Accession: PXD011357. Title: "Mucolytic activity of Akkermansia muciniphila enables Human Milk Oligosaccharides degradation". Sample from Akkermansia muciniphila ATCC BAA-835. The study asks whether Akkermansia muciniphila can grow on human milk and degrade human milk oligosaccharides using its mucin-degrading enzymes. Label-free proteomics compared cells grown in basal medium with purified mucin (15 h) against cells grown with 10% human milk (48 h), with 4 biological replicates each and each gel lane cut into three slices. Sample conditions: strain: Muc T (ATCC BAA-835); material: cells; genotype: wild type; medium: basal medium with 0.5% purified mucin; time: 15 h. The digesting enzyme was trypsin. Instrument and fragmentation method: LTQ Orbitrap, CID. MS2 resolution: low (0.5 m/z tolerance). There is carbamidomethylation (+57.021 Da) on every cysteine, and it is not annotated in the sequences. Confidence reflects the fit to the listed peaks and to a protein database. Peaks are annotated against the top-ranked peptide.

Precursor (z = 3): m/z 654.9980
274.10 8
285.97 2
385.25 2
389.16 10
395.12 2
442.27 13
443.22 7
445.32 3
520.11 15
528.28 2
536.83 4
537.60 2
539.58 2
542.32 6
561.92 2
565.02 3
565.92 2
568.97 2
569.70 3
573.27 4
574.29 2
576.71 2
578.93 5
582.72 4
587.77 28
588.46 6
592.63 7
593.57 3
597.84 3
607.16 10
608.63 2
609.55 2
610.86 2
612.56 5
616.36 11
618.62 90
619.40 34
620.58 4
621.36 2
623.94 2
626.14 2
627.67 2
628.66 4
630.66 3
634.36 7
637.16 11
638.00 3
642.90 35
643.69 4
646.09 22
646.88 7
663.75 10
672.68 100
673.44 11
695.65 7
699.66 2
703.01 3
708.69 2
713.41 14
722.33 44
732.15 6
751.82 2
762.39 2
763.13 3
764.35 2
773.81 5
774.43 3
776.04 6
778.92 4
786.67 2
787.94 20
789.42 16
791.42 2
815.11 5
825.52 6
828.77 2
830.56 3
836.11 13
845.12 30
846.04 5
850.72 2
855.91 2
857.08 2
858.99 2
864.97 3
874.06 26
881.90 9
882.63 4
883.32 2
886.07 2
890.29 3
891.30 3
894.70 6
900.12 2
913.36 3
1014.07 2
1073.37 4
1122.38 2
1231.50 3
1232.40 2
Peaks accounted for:
y2 +VR 274.10
y3 +D 389.16
y4 +M 520.11
y7 +GIV 789.42
y11²⁺ 597.84
y12²⁺ +P 646.09
y15²⁺ +LRV 830.56
y16²⁺ +S 874.06
b5 573.27
b9 913.36
b10 +C 1073.37
b11²⁺ +T 587.77
b12 +G 1231.50
b12²⁺ 616.36
b13²⁺ +I 672.68
b14²⁺ +V 722.33
b15²⁺ +M 787.94
b16²⁺ +D 845.12
b12-H2O²⁺ 607.16
b13-H2O²⁺ 663.75
b14-H2O²⁺ 713.41
b5+i 574.29
b12+i 1232.40
ID: DTSLRVPSGCTGIVMDVR, probability 99%
Mods: only the fixed ones | Molecular formula: C80H139N25O28S2 | Monoisotopic mass: 1961.9663 Da | Precursor mass error: +3.0 ppm | Bonds covered: 13 of 17 | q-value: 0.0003 | Protein match: DNA-directed RNA polymerase subunit beta (rpoB, B2UQY2) | Residues: 863-880 | Protein's organism: Akkermansia muciniphila | Measured neutral mass: 1961.972 Da | Residues the ladder does not order: D1-T2, L4-R5, S8-G9, V17-R18